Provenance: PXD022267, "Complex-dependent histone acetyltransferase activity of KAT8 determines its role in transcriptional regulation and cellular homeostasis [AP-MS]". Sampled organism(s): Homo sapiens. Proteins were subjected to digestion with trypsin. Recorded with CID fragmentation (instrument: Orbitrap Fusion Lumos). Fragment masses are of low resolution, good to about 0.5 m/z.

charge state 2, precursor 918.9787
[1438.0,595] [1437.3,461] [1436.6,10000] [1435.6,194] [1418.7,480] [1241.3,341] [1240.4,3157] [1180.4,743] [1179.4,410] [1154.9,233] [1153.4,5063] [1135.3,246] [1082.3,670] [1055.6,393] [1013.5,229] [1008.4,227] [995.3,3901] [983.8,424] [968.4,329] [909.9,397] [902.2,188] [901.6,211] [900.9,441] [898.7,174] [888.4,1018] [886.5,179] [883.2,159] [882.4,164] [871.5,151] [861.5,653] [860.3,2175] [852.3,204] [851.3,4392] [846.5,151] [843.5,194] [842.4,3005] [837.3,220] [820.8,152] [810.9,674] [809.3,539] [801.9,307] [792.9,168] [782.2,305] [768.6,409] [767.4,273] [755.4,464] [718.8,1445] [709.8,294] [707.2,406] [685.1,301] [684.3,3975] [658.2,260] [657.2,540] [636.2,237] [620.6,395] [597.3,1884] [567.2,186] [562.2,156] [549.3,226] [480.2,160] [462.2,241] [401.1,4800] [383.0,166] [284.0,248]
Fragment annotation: 401.1 [y4]; 597.3 [y6]; 684.3 [y7]; 755.4 [y8]; 782.2 [b5]; 842.4 [y9]; 843.5 [y9 13C]; 909.9 [prec-H2O²⁺]; 995.3 [b8]; 1055.6 [y12]; 1082.3 [b9]; 1135.3 [b10-H2O]; 1153.4 [b10]; 1240.4 [b11]; 1241.3 [b11 13C]; 1418.7 [b13-H2O]; 1436.6 [b13]
Call: (+304.21)-SSSSEGGVSASPVPSVV
Match confidence: highly likely
Mods: a TMTpro tag on the N-terminus
Molecular formula: C71[13C]7H130N18[15N]2O30
Theoretical neutral mass: 1835.9437 Da
Mass error: -0.5 ppm
Cleavages seen: 6 of 16
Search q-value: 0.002
Order not shown by the fragments: S1-E5, G6-V8, P12-V13, P14-V17